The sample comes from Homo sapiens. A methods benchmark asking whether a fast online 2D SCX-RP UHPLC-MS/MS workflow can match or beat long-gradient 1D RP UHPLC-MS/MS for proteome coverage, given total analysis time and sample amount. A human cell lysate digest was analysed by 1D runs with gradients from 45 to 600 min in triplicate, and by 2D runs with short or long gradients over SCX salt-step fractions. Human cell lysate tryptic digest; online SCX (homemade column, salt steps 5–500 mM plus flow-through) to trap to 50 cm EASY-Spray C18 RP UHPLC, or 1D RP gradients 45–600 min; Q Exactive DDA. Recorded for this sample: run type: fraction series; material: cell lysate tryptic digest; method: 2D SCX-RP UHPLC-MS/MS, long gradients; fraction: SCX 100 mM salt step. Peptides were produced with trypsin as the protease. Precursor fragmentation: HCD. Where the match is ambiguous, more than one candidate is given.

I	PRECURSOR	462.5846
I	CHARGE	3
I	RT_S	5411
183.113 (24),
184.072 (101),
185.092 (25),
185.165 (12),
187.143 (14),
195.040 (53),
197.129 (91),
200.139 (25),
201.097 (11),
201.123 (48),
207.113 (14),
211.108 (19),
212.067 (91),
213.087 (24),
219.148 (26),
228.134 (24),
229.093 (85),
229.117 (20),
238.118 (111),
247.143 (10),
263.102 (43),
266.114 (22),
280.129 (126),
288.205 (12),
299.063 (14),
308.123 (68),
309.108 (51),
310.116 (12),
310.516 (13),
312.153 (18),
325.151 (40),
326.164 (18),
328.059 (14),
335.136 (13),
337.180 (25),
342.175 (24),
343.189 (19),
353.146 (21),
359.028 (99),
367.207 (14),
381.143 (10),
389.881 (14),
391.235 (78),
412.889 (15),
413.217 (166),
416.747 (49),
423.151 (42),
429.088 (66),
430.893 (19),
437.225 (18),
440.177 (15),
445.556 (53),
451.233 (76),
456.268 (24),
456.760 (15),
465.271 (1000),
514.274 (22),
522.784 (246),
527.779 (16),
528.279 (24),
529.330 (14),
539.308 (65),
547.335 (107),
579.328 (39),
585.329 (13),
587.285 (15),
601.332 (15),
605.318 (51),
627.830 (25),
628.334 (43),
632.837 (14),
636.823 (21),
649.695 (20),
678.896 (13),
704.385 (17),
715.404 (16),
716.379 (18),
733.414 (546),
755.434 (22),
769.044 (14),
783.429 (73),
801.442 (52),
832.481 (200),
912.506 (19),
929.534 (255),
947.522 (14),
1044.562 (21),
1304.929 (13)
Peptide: NNLN(deam)PVWRPFK (confidence 99%)
Modifications: deamidation on N4; Formula: C65H96N18O16; Mass error: +4.9 ppm; Matched intensity: 65%; Residues whose order the peaks leave open: P9-K11
Annotation: {"y3": 391.235, "y4": 547.335, "y5": 733.414, "y5(2+)": 367.207, "y6": 832.481, "y6(2+)": 416.747, "y7": 929.534, "y7(2+)": 465.271, "y8": 1044.562, "y8(2+)": 522.784, "y9(2+)": 579.328, "b2": 229.093, "b3": 342.175, "y5-NH3": 716.379, "y7-NH3": 912.506, "y7-NH3(2+)": 456.760, "y8-NH3(2+)": 514.274, "y10-NH3(2+)": 627.830, "b2-NH3": 212.067, "b3-NH3": 325.151, "b4-NH3": 440.177, "a2": 201.097, "internal-N(deam)P-CO": 185.092, "internal-PV": 197.129, "internal-NL-CO": 200.139, "internal-LN(deam)-CO": 201.123, "internal-N(deam)P": 213.087, "internal-NL": 228.134, "internal-LN(deam)": 229.117, "internal-N(deam)PV": 312.153, "internal-WR": 343.189, "internal-PVWR": 539.308, "internal-PVWRPF": 783.429}